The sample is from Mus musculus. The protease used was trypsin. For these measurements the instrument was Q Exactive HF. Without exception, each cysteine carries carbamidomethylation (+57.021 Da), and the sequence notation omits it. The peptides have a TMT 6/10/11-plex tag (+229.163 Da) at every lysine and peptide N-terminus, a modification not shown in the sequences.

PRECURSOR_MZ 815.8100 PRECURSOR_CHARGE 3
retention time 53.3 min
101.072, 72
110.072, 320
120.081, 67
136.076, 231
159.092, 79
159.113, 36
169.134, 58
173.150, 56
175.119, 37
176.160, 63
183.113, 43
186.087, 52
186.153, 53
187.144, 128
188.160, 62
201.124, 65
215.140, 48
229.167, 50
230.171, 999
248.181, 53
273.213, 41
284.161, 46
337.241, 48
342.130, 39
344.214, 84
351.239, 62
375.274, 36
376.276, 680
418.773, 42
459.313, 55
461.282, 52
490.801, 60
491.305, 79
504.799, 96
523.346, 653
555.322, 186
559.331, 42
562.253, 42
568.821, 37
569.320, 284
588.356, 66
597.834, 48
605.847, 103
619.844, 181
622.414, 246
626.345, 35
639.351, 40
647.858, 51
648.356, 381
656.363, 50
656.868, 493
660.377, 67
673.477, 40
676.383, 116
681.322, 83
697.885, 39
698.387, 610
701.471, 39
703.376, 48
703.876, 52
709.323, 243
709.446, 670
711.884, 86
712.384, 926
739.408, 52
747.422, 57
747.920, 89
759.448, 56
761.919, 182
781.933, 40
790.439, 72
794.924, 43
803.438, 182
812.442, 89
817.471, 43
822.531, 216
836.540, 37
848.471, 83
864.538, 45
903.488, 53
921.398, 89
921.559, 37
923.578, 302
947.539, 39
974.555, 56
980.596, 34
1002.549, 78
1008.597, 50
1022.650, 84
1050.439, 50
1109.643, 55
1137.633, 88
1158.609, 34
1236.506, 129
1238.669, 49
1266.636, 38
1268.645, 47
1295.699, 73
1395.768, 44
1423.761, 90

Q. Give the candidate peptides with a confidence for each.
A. NKYGSETGQVTISVFK - firm

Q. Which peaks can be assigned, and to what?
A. y1 +K at 376.276, y2 +F at 523.346, y3 +V at 622.414, y4 +S at 709.446, y5 +I at 822.531, y6 +T at 923.578, y7 +V at 1022.650, b1 +N at 344.214, b2 +K at 701.471, b2 2+ at 351.239, b3 +Y at 864.538, b4 +G at 921.559, b4 2+ at 461.282, b5 +S at 1008.597, b5 2+ at 504.799, b6 +E at 1137.633, b6 2+ at 569.320, b7 +T at 1238.669, b7 2+ at 619.844, b8 +G at 1295.699, b8 2+ at 648.356, b9 +Q at 1423.761, b9 2+ at 712.384, b10 2+ +V at 761.919, b11 2+ +T at 812.442, b8-H2O 2+ at 639.351, b9-H2O 2+ at 703.376, b9-NH3 2+ at 703.876, b11-H2O 2+ at 803.438, b13-H2O 2+ at 903.488, a2 at 673.477, a3 at 836.540, a5 at 980.596, a6 at 1109.643, a9 at 1395.768, int(VT-H2O) at 183.113, int(GQ) at 186.087, int(TI-CO) at 187.144, int(VT) at 201.124, int(TI) at 215.140, imm(Q) at 101.072, imm(F) at 120.081, imm(Y) at 136.076, intact tag at 230.171